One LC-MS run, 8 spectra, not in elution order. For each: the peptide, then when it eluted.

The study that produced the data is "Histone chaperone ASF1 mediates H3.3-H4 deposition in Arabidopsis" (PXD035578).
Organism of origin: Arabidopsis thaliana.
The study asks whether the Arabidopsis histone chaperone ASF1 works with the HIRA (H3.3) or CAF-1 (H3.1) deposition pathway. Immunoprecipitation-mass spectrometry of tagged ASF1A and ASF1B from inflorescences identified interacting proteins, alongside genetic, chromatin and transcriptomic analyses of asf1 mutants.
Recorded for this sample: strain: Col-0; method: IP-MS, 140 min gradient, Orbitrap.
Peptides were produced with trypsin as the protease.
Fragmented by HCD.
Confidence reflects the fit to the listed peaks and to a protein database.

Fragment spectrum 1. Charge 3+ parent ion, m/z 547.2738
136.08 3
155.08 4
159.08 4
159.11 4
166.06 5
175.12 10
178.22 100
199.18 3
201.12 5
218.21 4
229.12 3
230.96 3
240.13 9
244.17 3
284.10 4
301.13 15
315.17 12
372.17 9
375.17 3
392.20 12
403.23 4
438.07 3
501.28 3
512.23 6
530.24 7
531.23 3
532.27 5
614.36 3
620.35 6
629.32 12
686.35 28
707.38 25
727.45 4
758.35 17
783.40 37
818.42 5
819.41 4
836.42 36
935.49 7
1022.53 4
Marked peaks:
mz,ion
175.12,y(1)
403.23,y(3)
532.27,y(4)
629.32,y(5)
315.17,y(5) 2+
686.35,y(6)
783.40,y(7)
392.20,y(7) 2+
301.13,b(2)
372.17,b(3)
530.24,b(5)
758.35,b(7)
512.23,b(5)-H2O
155.08,internal PG
159.08,internal AS
201.12,internal ID-CO
229.12,internal ID
136.08,imm Y
Candidates, best first:
1) YHASAIDVPGPEVER (almost certain, 99%)
RT: 52.9 min

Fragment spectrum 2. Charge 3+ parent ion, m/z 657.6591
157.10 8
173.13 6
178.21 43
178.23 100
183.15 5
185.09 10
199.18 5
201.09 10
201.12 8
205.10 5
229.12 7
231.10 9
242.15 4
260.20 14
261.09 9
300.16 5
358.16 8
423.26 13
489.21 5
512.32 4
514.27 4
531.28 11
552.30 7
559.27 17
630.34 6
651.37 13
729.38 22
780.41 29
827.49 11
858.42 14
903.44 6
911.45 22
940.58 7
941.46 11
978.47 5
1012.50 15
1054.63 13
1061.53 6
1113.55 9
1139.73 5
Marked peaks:
mz,ion
260.20,y(2)
423.26,y(3)
552.30,y(4)
651.37,y(5)
780.41,y(6)
911.45,y(7)
1012.50,y(8)
1113.55,y(9)
559.27,b(5)
729.38,b(7)
858.42,b(8)
941.46,b(9)-H2O
531.28,a(5)
300.16,internal AEV
358.16,internal EVE
Candidates, best first:
1) KTEAEVAETTMEVEYLK (almost certain, 99%)
RT: 78.8 min

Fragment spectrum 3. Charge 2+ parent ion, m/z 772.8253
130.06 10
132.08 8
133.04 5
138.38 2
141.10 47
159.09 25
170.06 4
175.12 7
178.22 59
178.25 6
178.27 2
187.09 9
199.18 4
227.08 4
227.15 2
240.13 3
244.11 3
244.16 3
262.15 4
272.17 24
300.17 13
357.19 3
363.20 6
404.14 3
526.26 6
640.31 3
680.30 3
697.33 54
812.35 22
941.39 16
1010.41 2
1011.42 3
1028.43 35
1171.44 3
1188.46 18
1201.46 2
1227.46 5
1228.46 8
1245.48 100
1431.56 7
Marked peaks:
mz,ion
175.12,y(1)
262.15,y(2)
363.20,y(3)
526.26,y(4)
640.31,y(5)
697.33,y(6)
812.35,y(7)
941.39,y(8)
1028.43,y(9)
1188.46,y(10)
1245.48,y(11)
1431.56,y(12)
300.17,b(2)
357.19,b(3)
680.30,y(6)-NH3
1010.41,y(9)-H2O
1171.44,y(10)-NH3
1227.46,y(11)-H2O
1228.46,y(11)-NH3
272.17,a(2)
244.11,internal WG
404.14,internal WGC(cam)
133.04,imm C(cam)
159.09,imm W
Candidates, best first:
1) IWGC(cam)SEDGNYTSR (almost certain, 99%)
RT: 44.8 min

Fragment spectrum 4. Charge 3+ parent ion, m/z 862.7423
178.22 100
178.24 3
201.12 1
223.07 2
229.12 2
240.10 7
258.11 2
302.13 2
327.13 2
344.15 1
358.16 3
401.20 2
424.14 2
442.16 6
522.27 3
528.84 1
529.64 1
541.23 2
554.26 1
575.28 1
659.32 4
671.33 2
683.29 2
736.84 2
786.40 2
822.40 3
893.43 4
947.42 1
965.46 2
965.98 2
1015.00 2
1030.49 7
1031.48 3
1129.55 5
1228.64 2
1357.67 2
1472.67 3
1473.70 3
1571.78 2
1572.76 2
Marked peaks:
mz,ion
522.27,y(5)
659.32,y(6)
822.40,y(7)
893.43,y(8)
1030.49,y(9)
1129.55,y(10)
1228.64,y(11)
1357.67,y(12)
1472.67,y(13)
736.84,y(13) 2+
1571.78,y(14)
786.40,y(14) 2+
258.11,b(2)
240.10,b(2)-H2O
327.13,b(3)-H2O
442.16,b(4)-H2O
541.23,b(5)-H2O
302.13,internal SDV
344.15,internal VDE
358.16,internal VEE
401.20,internal SDVV
Candidates, best first:
1) EQSDVVEEVVDEVVHAYHGGFNK (almost certain, 99%)
RT: 137.8 min

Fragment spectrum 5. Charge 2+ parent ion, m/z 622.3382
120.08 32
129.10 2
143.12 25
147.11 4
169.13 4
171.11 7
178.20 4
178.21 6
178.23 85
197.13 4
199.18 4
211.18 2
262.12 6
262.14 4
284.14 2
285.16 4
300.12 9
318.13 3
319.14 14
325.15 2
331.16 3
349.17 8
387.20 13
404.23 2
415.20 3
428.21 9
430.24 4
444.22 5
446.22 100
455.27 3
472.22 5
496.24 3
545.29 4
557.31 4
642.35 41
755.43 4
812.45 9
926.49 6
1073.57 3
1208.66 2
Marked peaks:
mz,ion
147.11,y(1)
262.14,y(2)
349.17,y(3)
446.22,y(4)
545.29,y(5)
642.35,y(6)
755.43,y(7)
812.45,y(8)
926.49,y(9)
1073.57,y(10)
171.11,b(2)
129.10,y(1)-H2O
331.16,y(3)-H2O
428.21,y(4)-H2O
415.20,b(4)-NH3
472.22,b(5)-NH3
143.12,a(2)
169.13,internal PV-CO
197.13,internal PV
262.12,internal FN
285.16,internal NGL
300.12,internal PSD
319.14,internal FNG
496.24,internal PVPSD
120.08,imm F
Candidates, best first:
1) GIFNGLPVPSDK (almost certain, 99%)
RT: 89.8 min

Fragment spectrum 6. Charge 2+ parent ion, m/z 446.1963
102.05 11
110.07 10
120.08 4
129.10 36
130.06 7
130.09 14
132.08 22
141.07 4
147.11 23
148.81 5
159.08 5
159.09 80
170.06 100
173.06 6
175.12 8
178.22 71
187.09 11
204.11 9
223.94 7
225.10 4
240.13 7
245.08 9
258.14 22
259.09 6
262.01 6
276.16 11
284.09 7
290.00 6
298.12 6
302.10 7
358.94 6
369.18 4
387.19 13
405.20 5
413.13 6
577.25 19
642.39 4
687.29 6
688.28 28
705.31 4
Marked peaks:
mz,ion
147.11,y(1)
276.16,y(2)
405.20,y(3)
577.25,y(5)
705.31,y(6)
129.10,y(1)-H2O
130.09,y(1)-NH3
258.14,y(2)-H2O
387.19,y(3)-H2O
687.29,y(6)-H2O
688.28,y(6)-NH3
298.12,b(2)-NH3
284.09,internal GDE-H2O
302.10,internal GDE
102.05,imm E
159.09,imm W
Candidates, best first:
1) WQGDEEK (almost certain, 99%)
RT: 9.8 min

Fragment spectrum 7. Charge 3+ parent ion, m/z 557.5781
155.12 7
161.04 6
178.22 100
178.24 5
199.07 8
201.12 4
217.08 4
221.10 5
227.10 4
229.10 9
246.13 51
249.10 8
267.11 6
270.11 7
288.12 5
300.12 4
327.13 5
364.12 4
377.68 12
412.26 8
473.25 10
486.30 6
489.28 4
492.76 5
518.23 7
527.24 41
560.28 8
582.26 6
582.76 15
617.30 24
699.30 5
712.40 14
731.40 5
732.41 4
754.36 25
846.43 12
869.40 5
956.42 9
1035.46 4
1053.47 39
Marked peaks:
mz,ion
473.25,y(4)
560.28,y(5)
617.30,y(6)
754.36,y(7)
377.68,y(7) 2+
956.42,y(9)
1053.47,y(10)
527.24,y(10) 2+
699.30,y(13) 2+
1035.46,y(10)-H2O
518.23,y(10)-H2O 2+
582.26,y(11)-H2O 2+
582.76,y(11)-NH3 2+
246.13,a(2)
199.07,internal DT-H2O
217.08,internal DT
300.12,internal PSD
Candidates, best first:
1) C(cam)LDTQPSDHGSPNSR (almost certain, 99%)
RT: 12.9 min

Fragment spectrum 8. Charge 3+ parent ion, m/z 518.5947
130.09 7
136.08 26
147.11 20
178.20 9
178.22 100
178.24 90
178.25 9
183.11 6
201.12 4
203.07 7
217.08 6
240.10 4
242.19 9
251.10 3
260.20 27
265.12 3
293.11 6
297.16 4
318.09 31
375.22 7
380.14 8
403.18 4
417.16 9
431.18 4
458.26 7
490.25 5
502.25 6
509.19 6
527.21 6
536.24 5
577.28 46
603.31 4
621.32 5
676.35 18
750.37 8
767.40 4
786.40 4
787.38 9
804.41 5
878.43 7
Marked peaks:
mz,ion
147.11,y(1)
260.20,y(2)
375.22,y(3)
490.25,y(4)
577.28,y(5)
676.35,y(6)
804.41,y(7)
242.19,b(2)
458.26,b(4)
621.32,b(5)
750.37,b(6)
878.43,b(7)
130.09,y(1)-NH3
786.40,y(7)-H2O
787.38,y(7)-NH3
603.31,b(5)-H2O
318.09,internal SDD
380.14,internal TDY
417.16,internal VSDD
431.18,internal SDDI
509.19,internal TDYE
136.08,imm Y
Candidates, best first:
1) LKTDYEQVSDDIK (almost certain, 99%)
RT: 47.7 min